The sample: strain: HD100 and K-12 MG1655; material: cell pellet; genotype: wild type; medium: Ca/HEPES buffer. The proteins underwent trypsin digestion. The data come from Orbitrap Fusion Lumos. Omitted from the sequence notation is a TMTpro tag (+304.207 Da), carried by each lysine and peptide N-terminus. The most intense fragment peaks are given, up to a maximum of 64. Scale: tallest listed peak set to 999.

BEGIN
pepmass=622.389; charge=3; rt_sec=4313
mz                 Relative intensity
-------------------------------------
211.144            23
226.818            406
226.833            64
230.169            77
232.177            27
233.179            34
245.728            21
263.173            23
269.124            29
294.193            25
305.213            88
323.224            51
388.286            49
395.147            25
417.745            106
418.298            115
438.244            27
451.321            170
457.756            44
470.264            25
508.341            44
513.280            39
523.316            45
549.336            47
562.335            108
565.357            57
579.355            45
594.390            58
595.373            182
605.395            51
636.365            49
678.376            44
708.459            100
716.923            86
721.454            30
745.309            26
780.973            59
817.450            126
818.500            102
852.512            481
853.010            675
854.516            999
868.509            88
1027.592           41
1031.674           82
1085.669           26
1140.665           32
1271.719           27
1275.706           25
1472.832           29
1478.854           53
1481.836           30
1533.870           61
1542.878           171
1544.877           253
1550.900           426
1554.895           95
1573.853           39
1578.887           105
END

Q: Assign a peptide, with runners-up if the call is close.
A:
1. LMERPILIGSK - 99%

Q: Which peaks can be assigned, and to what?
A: 305.213 whole tag; 417.745 b(4)++; 418.298 b(1); 451.321 y(1); 457.756 b(5)-NH3++; 549.336 b(2); 579.355 b(7)++; 594.390 y(8)++; 595.373 y(3); 678.376 b(3); 708.459 y(4); 817.450 b(4)-NH3; 1027.592 b(6)-NH3; 1031.674 y(7); 1140.665 b(7)-NH3

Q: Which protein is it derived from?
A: Probable arsenate reductase (Bd0325, Q6MQX7), residues 87 to 97.